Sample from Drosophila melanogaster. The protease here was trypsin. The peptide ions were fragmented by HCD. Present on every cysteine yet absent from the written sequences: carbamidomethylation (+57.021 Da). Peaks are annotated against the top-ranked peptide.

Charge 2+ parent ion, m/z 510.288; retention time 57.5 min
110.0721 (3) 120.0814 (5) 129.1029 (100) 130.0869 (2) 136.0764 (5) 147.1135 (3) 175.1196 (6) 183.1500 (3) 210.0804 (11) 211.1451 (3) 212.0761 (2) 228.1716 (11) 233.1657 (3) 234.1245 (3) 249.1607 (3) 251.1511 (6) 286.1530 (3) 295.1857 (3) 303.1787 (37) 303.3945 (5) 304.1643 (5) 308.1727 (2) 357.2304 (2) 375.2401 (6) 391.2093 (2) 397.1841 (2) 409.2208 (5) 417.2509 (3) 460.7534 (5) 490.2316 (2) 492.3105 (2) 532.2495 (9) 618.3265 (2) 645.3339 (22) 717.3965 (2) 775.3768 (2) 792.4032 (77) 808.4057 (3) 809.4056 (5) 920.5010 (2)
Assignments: y1 +R at 175.1196, y2 +Q at 303.1787, y4 +ND at 532.2495, y5 +I at 645.3339, y6 +F at 792.4032, y7 +K at 920.5010, y7 2+ at 460.7534, b2 +VK at 228.1716, b3 +F at 375.2401, b6 +IND at 717.3965, y2-NH3 at 286.1530, y6-NH3 at 775.3768, b2-NH3 at 211.1451, b3-H2O at 357.2304, int(FIND) at 490.2316, imm(F) at 120.0814
Proposed peptide: VKFINDQR
Confidence in the match: high, 99%
Alternative assignments: nothing close
Mods: none
Molecular formula: C45H74N14O13
Matched intensity: 52%
Bonds covered: 6 of 7
Organism: Drosophila melanogaster
Precursor neutral mass: 1018.561 Da
Residues the ladder does not order: N5-D6